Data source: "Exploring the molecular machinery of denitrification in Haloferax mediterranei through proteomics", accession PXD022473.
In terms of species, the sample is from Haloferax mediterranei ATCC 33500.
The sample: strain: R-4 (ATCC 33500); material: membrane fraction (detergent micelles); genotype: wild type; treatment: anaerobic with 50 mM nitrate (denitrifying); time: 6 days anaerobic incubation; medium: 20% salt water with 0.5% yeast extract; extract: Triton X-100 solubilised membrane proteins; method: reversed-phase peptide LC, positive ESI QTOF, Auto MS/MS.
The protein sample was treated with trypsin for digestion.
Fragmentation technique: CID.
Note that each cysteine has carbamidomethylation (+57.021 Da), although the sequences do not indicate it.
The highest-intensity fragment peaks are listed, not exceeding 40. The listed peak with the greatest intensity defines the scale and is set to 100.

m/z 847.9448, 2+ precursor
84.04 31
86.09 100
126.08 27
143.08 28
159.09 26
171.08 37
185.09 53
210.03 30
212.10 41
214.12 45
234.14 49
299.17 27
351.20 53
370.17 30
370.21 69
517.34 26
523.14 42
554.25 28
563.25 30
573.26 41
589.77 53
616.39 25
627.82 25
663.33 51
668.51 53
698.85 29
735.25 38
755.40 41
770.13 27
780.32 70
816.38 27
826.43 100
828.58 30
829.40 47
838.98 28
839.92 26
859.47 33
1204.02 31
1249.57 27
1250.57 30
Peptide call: (+43.01)-AAIAAHEEGADVAIVSK - 85%
Chemical formula: C72H119N21O26
Cleavages seen: 9 of 16
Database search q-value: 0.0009
Protein: succinate dehydrogenase (sdhA, I3R8D5)
Neutral mass: 1693.875 Da
Labelled peaks: 84.04 is Imm-E-H2O; 86.09 is Imm-L/I; 234.14 is y2; 299.17 is b3; 370.21 is b4; 517.34 is y5; 589.77 is b12++; 616.39 is y6; 627.82 is y12++; 663.33 is y13++; 698.85 is y14++; 755.40 is y15++; 859.47 is y9; 1249.57 is b13; 1250.57 is b13 isotope